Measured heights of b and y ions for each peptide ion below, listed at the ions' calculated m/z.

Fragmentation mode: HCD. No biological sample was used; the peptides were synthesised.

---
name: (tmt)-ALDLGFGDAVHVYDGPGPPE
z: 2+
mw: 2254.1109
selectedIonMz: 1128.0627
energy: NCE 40
MZ: [148.060, 245.113, 301.207, 342.166, 399.187, 414.291, 496.240, 529.318, 553.262, 642.402, 663.356, 699.424, 712.890, 846.492, 903.514, 1018.541, 1089.578, 1188.646, 1325.705]
height: [2, 77, 36, 100, 7, 26, 16, 100, 5, 30, 20, 55, 4, 16, 6, 79, 71, 45, 6]
assignment: ["y1", "y2", "b1", "y3", "y4", "b2", "y5", "b3", "y6", "b4", "b11^2+", "b5", "b12^2+", "b6", "b7", "b8", "b9", "b10", "b11"]

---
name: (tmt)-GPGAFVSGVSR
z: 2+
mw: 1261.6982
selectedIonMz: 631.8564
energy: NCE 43
MZ: [175.119, 262.151, 287.192, 418.241, 441.266, 505.273, 512.303, 604.341, 659.371, 751.410, 758.440, 845.472, 879.468, 902.493, 976.521]
height: [100, 12, 42, 12, 16, 16, 62, 14, 89, 10, 25, 12, 10, 34, 19]
assignment: ["y1", "y2", "b1", "y4", "b3", "y5", "b4", "y6", "b5", "y7", "b6", "b7", "y9", "b8", "y10"]

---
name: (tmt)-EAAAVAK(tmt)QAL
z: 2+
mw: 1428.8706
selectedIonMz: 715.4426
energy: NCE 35
MZ: [359.213, 430.250, 501.287, 536.340, 550.347, 572.324, 614.377, 649.895, 671.393, 688.456, 742.430, 759.493, 858.561, 929.598, 1000.635, 1071.672]
height: [77, 46, 60, 18, 65, 81, 100, 62, 61, 32, 43, 57, 21, 34, 26, 37]
assignment: ["b1", "b2", "b3", "y9^2+", "b7^2+", "b4", "b8^2+", "b9^2+", "b5", "y4", "b6", "y5", "y6", "y7", "y8", "y9"]

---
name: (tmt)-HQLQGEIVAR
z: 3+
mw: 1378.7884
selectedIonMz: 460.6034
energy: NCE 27
MZ: [175.119, 184.118, 229.658, 246.156, 248.147, 304.690, 345.224, 367.229, 368.719, 386.719, 397.230, 443.261, 458.309, 461.751, 495.288, 518.293, 587.351, 608.372, 644.373, 736.430, 772.431, 885.515, 922.494]
height: [9, 3, 3, 12, 100, 40, 21, 35, 43, 3, 12, 2, 18, 12, 31, 2, 5, 16, 36, 1, 14, 2, 1]
assignment: ["y1", "b1^2+", "y4^2+", "y2", "b2^2+", "b3^2+", "y3", "b1", "b4^2+", "y7^2+", "b5^2+", "y8^2+", "y4", "b6^2+", "b2", "b7^2+", "y5", "b3", "y6", "b4", "y7", "y8", "b6"]

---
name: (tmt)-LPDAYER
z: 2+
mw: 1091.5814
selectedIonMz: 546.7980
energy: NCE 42
MZ: [175.119, 304.162, 343.254, 440.307, 467.225, 538.262, 555.334, 626.371, 653.289, 750.342, 789.434]
height: [87, 7, 74, 2, 4, 100, 70, 43, 6, 48, 11]
assignment: ["y1", "y2", "b1", "b2", "y3", "y4", "b3", "b4", "y5", "y6", "b5"]

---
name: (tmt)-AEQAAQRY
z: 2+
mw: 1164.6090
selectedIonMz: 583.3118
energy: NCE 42
MZ: [182.081, 301.207, 338.182, 430.250, 492.775, 537.278, 558.308, 608.315, 629.346, 700.383, 736.374, 828.441, 865.416]
height: [9, 24, 7, 36, 12, 7, 81, 11, 100, 60, 30, 29, 20]
assignment: ["y1", "b1", "y2", "b2", "b7^2+", "y4", "b3", "y5", "b4", "b5", "y6", "b6", "y7"]

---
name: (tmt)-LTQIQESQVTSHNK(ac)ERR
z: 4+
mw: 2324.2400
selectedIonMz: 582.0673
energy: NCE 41
MZ: [175.119, 331.220, 343.254, 390.211, 441.239, 444.302, 484.755, 535.279, 572.361, 584.813, 648.842, 685.445, 692.358, 756.879, 813.503, 820.909, 877.451]
height: [23, 8, 18, 2, 7, 33, 6, 19, 100, 18, 9, 22, 29, 28, 4, 11, 3]
assignment: ["y1", "y2", "b1", "y9^3+", "y6^2+", "b2", "y7^2+", "y8^2+", "b3", "y9^2+", "y10^2+", "b4", "y11^2+", "y12^2+", "b5", "y13^2+", "y14^2+"]

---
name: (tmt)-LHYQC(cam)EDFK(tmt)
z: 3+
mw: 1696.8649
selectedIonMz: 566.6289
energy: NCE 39
MZ: [240.660, 262.176, 322.192, 343.254, 376.276, 386.221, 466.237, 480.313, 523.344, 530.758, 588.271, 638.371, 643.377, 767.414, 771.435, 927.444, 1055.503]
height: [20, 2, 11, 49, 42, 30, 4, 100, 45, 1, 2, 22, 20, 11, 6, 10, 1]
assignment: ["b2^2+", "y2^2+", "b3^2+", "b1", "y1", "b4^2+", "b5^2+", "b2", "y2", "b6^2+", "b7^2+", "y3", "b3", "y4", "b4", "y5", "y6"]

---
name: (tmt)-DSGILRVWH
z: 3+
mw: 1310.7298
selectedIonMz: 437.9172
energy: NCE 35
MZ: [156.077, 342.156, 345.197, 355.708, 412.250, 432.229, 436.264, 440.761, 441.224, 484.277, 485.798, 489.251, 578.837, 597.326, 602.335, 710.410, 715.419, 823.494, 880.515, 967.547, 970.588]
height: [100, 10, 15, 4, 1, 9, 92, 1, 3, 5, 32, 51, 40, 7, 25, 12, 7, 1, 1, 2, 2]
assignment: ["y1", "y2", "b1", "y5^2+", "y6^2+", "b2", "b6^2+", "y7^2+", "y3", "y8^2+", "b7^2+", "b3", "b8^2+", "y4", "b4", "y5", "b5", "y6", "y7", "y8", "b7"]

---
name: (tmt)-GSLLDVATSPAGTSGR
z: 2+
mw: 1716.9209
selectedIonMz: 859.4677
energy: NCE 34
MZ: [175.119, 287.192, 319.172, 374.224, 477.242, 487.308, 600.392, 645.331, 715.419, 732.363, 814.487, 833.411, 885.524, 904.448, 986.572, 1003.517, 1073.604, 1118.544, 1231.628, 1344.712]
height: [16, 13, 4, 21, 5, 30, 24, 23, 100, 11, 29, 21, 25, 28, 13, 71, 20, 27, 16, 7]
assignment: ["y1", "b1", "y3", "b2", "y5", "b3", "b4", "y7", "b5", "y8", "b6", "y9", "b7", "y10", "b8", "y11", "b9", "y12", "y13", "y14"]

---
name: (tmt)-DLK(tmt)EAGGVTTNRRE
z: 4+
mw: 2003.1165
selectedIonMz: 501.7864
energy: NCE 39
MZ: [148.060, 230.635, 287.656, 304.162, 338.180, 345.197, 388.704, 408.273, 458.281, 466.749, 472.794, 495.260, 508.313, 516.288, 530.778, 536.824, 553.983, 565.335, 567.661, 595.300, 614.869, 665.393]
height: [1, 3, 3, 6, 3, 22, 3, 19, 10, 4, 32, 4, 12, 6, 22, 22, 25, 100, 9, 4, 17, 3]
assignment: ["y1", "y3^2+", "y4^2+", "y2", "y5^2+", "b1", "y6^2+", "b3^2+", "b2", "y8^2+", "b4^2+", "y9^2+", "b5^2+", "y12^3+", "y10^2+", "b6^2+", "y13^3+", "b7^2+", "b12^3+", "y11^2+", "b8^2+", "b9^2+"]

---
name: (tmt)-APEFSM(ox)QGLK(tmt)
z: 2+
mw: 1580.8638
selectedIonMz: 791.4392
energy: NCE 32
MZ: [301.207, 376.276, 398.260, 489.360, 527.303, 546.381, 641.339, 674.440, 761.403, 821.475, 908.507, 1036.497, 1055.576, 1093.519, 1184.618, 1206.603, 1281.671]
height: [100, 35, 2, 8, 21, 26, 13, 10, 9, 2, 5, 1, 5, 2, 1, 3, 18]
assignment: ["b1", "y1", "b2", "y2", "b3", "y3", "y9^2+", "y4", "b5", "y5", "y6", "b7", "y7", "b8", "y8", "b9", "y9"]

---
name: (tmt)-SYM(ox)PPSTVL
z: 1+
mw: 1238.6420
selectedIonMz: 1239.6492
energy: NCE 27
MZ: [317.202, 480.266, 516.303, 613.356, 627.301, 724.354, 760.391, 908.439, 923.454, 1009.486, 1108.555]
height: [5, 17, 2, 100, 74, 8, 7, 7, 3, 17, 30]
assignment: ["b1", "b2", "y5", "y6", "b3", "b4", "y7", "b6", "y8", "b7", "b8"]